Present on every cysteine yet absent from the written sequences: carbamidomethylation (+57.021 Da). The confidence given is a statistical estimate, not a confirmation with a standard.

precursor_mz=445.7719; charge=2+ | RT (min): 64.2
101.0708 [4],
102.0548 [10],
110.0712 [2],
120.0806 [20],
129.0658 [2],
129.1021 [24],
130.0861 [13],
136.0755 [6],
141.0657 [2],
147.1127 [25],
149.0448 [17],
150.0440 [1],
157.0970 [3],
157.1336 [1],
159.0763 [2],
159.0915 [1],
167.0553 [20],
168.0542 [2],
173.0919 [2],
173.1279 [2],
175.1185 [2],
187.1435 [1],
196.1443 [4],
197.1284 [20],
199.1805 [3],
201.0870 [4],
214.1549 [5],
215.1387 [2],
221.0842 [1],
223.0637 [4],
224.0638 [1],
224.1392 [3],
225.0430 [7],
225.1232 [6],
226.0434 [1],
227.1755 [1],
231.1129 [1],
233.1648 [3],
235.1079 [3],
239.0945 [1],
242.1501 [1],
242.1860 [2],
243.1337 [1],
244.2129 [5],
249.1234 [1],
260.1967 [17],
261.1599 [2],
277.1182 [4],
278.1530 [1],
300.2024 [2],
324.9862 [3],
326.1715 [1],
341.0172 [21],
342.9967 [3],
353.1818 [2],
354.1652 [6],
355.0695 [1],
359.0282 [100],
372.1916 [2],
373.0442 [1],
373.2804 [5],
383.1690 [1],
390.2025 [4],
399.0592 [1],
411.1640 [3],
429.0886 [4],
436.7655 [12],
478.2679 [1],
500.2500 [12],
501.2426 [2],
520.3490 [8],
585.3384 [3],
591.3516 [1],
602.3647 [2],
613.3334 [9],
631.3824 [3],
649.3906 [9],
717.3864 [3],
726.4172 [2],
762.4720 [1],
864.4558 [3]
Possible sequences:
1. QLEFIIK (confidence 0.99)
Calculated mass: 889.5273 Da | Precursor mass error: +2.2 ppm | Intensity explained: 41% | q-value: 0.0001 | Protein match: Sulfotransferase (EHI_181190, C4M5Z1) | Position in protein: 399-405 | Organism: Entamoeba histolytica | Precursor neutral mass: 889.529 Da | Order not shown by the fragments: none
Labelled peaks: 101.0708 (a1) | 102.0548 (imm(E)) | 120.0806 (imm(F)) | 129.1021 (y1-H2O) | 130.0861 (y1-NH3) | 147.1127 (y1) | 214.1549 (a2) | 224.1392 (b2-H2O) | 225.1232 (b2-NH3) | 242.1501 (b2) | 242.1860 (y2-H2O) | 260.1967 (y2) | 353.1818 (b3-H2O) | 354.1652 (b3-NH3) | 372.1916 (LEF-H2O internal) | 373.2804 (y3) | 390.2025 (LEF internal) | 436.7655 (precursor-H2O 2+) | 500.2500 (b4-H2O) | 520.3490 (y4) | 613.3334 (b5-H2O) | 631.3824 (y5-H2O) | 649.3906 (y5) | 726.4172 (b6-H2O) | 762.4720 (y6)

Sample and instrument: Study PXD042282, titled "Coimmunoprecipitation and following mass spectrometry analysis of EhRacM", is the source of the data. The sample is from Entamoeba histolytica HM-1:IMSS. The study asks which proteins bind the Rho small GTPase EhRacM, a negative regulator of macropinocytosis in Entamoeba histolytica. HA-tagged EhRacM and an empty HA vector (mock) were expressed in trophozoites, crosslinked, and immunoprecipitated with anti-HA. Three independent co-IP pairs were analysed by shotgun proteomics. Sample conditions: strain: HM-1:IMSS; material: trophozoites; genotype: empty vector (pEhEx-HA mock); treatment: DSP crosslinking; medium: BIS medium; extract: anti-HA co-immunoprecipitation eluate. Digested with trypsin. Spectrometer: Orbitrap Fusion Lumos.